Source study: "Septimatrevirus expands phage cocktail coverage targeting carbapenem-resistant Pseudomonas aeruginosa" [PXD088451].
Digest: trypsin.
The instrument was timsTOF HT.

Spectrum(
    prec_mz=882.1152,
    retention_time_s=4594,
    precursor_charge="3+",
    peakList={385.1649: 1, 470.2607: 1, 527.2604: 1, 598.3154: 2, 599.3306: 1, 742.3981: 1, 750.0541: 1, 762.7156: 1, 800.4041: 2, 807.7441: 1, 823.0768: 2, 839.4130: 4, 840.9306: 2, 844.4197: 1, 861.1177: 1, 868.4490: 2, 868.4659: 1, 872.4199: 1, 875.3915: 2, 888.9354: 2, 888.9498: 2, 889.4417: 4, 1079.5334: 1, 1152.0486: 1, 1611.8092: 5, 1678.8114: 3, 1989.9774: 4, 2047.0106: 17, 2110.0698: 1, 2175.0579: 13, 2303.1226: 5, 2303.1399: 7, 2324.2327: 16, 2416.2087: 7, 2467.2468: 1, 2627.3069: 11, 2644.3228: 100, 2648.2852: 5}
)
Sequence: IDIQQGNVVTQDM[Oxidation]IDQLRPGMTR - 50%; or IDIQQGNVVTQDMIDQLRPGM[Oxidation]TR - 40%
Precursor neutral mass: 2643.324 Da
Peak identities (top candidate): 839.4130 -> y14²⁺, 888.9354 -> y15²⁺, 1989.9774 -> y17, 2047.0106 -> y18, 2175.0579 -> y19, 2303.1226 -> y20, 1152.0486 -> y20²⁺, 2416.2087 -> y21, 470.2607 -> b4, 598.3154 -> b5, 868.4490 -> b8, 1079.5334 -> y19-NH3²⁺, 2644.3228 -> prec, 889.4417 -> y15²⁺ 13C